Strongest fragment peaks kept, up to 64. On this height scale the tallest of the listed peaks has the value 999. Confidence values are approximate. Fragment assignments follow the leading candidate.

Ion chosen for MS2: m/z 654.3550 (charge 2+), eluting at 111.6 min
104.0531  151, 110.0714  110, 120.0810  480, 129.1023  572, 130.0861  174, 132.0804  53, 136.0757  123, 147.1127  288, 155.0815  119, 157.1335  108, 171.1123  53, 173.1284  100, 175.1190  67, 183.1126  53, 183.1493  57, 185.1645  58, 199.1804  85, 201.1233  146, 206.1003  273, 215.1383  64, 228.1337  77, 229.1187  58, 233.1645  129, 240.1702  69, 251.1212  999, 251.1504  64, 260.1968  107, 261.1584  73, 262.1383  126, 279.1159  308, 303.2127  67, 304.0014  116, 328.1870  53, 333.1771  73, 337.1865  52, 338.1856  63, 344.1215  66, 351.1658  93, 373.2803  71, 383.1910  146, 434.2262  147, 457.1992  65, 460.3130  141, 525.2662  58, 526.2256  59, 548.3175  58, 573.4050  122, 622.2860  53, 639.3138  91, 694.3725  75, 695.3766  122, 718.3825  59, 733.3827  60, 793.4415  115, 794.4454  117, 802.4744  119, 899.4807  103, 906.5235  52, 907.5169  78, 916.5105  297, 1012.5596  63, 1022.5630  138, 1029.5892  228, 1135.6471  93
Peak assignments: 147.1127 (y1); 260.1968 (y2); 373.2803 (y3); 460.3130 (y4); 802.4744 (y7); 916.5105 (y8); 1029.5892 (y9); 279.1159 (b2); 129.1023 (y1-18); 130.0861 (y1-17); 899.4807 (y8-17); 1012.5596 (y9-17); 251.1212 (a2); 173.1284 (internal LS-28); 183.1126 (internal LS-18); 201.1233 (internal LS); 228.1337 (internal LN); 229.1187 (internal DL); 233.1645 (internal FL-28); 261.1584 (internal FL); 344.1215 (internal NND); 104.0531 (imm M); 120.0810 (imm F)
Suggested sequence: MFLNNDLSLIK, very high
Precursor error: -0.0 ppm | Explained intensity: 57% | Bond coverage: 7 of 10 | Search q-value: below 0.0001 | Source protein: tRNA N6-adenosine threonylcarbamoyltransferase (gcp, A0AAI8MNQ5) | Taxon: Helicobacter cinaedi | Precursor neutral mass: 1306.695 Da

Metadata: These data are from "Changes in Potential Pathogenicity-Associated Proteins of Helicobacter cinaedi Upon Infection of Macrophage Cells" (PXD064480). Sample origin: Helicobacter cinaedi CCUG 18818 = ATCC BAA-847. Sample conditions: strain: ATCC BAA-847. Digestion: trypsin. Spectrometer: Q Exactive HF.